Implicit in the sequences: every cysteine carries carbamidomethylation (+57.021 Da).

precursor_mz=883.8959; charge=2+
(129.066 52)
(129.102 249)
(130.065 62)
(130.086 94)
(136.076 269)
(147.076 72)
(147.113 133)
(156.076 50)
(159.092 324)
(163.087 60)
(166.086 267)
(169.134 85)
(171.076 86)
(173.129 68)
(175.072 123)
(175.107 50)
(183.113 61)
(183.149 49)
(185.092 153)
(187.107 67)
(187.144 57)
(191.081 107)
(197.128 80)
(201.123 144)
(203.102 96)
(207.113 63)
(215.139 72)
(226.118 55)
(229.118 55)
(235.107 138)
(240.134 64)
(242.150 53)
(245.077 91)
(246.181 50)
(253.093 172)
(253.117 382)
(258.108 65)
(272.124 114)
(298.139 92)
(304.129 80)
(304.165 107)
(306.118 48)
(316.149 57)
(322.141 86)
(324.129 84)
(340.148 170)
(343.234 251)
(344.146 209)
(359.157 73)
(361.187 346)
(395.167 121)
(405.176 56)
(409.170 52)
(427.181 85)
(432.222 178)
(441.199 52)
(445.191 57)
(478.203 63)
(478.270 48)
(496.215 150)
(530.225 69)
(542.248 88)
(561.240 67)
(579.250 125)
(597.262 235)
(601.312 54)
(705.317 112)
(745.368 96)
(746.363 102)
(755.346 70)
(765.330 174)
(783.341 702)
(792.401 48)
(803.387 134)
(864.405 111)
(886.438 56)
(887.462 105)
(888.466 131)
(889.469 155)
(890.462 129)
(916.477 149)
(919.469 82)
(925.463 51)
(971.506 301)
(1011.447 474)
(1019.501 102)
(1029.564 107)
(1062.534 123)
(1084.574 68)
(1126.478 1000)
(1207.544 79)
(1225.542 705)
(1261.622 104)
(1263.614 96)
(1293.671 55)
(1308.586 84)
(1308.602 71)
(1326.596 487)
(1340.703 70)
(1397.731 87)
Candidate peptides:
  HDAATTWVEDVTTSSF 0.99
Elemental formula: C77H111N19O29
Theoretical neutral mass: 1765.7795 Da
Precursor mass error: -1.3 ppm
Matched intensity: 58%
Cleavages seen: 13 of 15
Protein match: Kazal-like domain-containing protein (NEMVEDRAFT_v1g213018, A7SJ03)
Location: 555-570
Residues the ladder does not order: H1-D2, V8-E9
Peak annotations: 147.076 int. SS-CO | 159.092 Imm-W | 166.086 y1 | 173.129 int. VT-CO | 175.072 int. SS | 175.107 int. TT-CO | 183.113 int. VT-H2O | 185.092 int. TT-H2O | 201.123 int. VT | 203.102 int. TT | 229.118 int. VE | 235.107 y2-H2O | 245.077 int. ED | 253.093 b2 | 253.117 y2 | 258.108 int. DAA | 298.139 int. DVT-H2O | 306.118 b3-H2O | 316.149 int. DVT | 322.141 y3-H2O | 324.129 b3 | 340.148 y3 | 344.146 int. VED | 359.157 int. DAAT | 395.167 b4 | 441.199 y4 | 445.191 int. EDVT | 478.203 b5-H2O | 496.215 b5 | 530.225 int. WVED | 542.248 y5 | 579.250 b6-H2O | 597.262 b6 | 705.317 b13-H2O++ | 755.346 a7 | 765.330 b7-H2O | 783.341 b7 | 864.405 b8-H2O | 1011.447 b9 | 1126.478 b10 | 1207.544 b11-H2O | 1225.542 b11 | 1308.586 b12-H2O | 1326.596 b12

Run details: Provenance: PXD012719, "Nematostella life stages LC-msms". Organism: Nematostella vectensis. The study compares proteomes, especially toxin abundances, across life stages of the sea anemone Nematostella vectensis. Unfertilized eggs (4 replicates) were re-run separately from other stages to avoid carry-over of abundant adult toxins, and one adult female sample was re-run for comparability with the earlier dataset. Cleaved with trypsin. Data were collected on Q Exactive. Fragments with a clear isotope pattern were recalculated as singly charged ions.